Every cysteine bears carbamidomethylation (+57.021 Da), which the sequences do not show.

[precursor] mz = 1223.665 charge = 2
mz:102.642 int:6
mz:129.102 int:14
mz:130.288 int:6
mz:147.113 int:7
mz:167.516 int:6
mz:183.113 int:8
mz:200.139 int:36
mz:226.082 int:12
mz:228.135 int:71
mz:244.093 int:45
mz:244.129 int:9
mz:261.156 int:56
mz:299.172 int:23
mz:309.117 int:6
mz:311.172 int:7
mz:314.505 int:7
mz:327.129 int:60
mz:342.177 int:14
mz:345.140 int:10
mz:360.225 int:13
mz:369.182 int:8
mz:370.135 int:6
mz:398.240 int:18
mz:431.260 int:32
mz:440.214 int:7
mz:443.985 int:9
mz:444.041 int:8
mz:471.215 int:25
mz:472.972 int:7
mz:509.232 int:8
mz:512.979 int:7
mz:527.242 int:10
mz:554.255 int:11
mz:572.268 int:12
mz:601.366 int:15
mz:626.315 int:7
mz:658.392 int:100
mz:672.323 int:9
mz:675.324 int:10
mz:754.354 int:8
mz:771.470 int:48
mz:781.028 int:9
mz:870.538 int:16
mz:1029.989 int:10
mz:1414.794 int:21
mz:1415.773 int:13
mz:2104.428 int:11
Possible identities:
  NLNETISLFGTEGTVVIGGLAVNK (high)
Formula: C108H180N28O36 | Calculated mass: 2445.3115 Da | Explained intensity: 77% | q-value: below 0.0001 | Protein: Gfo/Idh/MocA family oxidoreductase (FUT82_08630, A0A0B7GSE8) | Residues: 246-269 | Residues the ladder does not order: N1-L2, I6-F9, G10-V15, G19-L20
Fragment matches: y1-H2O (129.102), y1 (147.113), a2 (200.139), internal-NE-H2O (226.082), b2 (228.135), internal-NE (244.093), y2-NH3 (244.129), y2 (261.156), internal-GGLA (299.172), internal-NET-H2O (327.129), b3 (342.177), internal-NET (345.140), y3 (360.225), internal-LAVN (398.240), y4 (431.260), b4 (471.215), b5-H2O (554.255), b5 (572.268), y6 (601.366), y7 (658.392), y8 (771.470), y9 (870.538), y15 (1414.794)

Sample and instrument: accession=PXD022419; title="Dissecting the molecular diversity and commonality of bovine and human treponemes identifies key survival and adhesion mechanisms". Conditions of this sample: material: cell pellet. Peptides were generated by digestion with trypsin. The mass spectrometer was Q Exactive.